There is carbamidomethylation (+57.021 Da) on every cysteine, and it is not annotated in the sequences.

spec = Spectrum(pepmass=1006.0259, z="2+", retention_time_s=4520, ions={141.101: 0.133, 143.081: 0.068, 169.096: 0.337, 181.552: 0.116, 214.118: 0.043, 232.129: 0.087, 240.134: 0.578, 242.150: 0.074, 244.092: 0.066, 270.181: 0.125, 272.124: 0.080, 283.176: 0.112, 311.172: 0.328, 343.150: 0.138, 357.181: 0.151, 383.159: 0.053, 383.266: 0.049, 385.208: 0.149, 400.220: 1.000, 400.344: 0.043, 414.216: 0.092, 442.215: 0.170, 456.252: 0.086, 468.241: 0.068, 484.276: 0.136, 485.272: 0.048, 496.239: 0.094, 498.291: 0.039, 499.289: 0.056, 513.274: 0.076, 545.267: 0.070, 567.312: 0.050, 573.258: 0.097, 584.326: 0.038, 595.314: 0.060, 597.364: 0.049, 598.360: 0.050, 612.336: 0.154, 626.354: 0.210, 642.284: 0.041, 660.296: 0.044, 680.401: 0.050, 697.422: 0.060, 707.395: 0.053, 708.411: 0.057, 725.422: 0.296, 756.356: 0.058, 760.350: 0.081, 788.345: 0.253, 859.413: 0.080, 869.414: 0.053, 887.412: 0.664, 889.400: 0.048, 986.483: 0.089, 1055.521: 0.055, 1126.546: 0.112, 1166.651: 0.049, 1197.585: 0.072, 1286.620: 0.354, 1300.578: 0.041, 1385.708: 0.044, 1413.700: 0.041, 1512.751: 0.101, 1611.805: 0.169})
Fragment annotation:
- y3 +AAA, 232.129
- y5 +PA, 400.220
- y6 +V, 499.289
- y15, 1286.620
- y16 +V, 1385.708
- b2 +IQ, 242.150
- b3 +D, 357.181
- b4 +V, 456.252
- b5 +G, 513.274
- b6 +L, 626.354
- b7 +V, 725.422
- b16, 1512.751
- b17 +V, 1611.805
- y2-H2O, 143.081
- y3-H2O, 214.118
- b5-NH3, 496.239
- b7-H2O, 707.395
- a5, 485.272
- a6, 598.360
- a7, 697.422
- internal-PAA, 240.134
- internal-VGL, 270.181
- internal-DVG, 272.124
- internal-PAAA, 311.172
- internal-DVGL, 385.208
- internal-PMGGV, 442.215
- internal-PMGGVM, 573.258
Peptide call: IQDVGLVPMGGVMSGAVPAAAA
Est. probability: 0.90
Molecular formula: C87H147N23O27S2; Calculated monoisotopic mass: 2010.0278 Da; Precursor error: +4.7 ppm; Bonds covered: 9 of 21; Organism: Homo sapiens; Precursor neutral mass: 2010.037 Da; Termini: one end was not made by the enzyme; Residues the ladder does not order: I1-Q2, P8-A16, P18-A19

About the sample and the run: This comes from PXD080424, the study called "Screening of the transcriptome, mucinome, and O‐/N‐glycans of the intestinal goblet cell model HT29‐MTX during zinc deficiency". Sample species: Homo sapiens. For digestion, trypsin was used. How were the spectra acquired? On Orbitrap Eclipse, using HCD.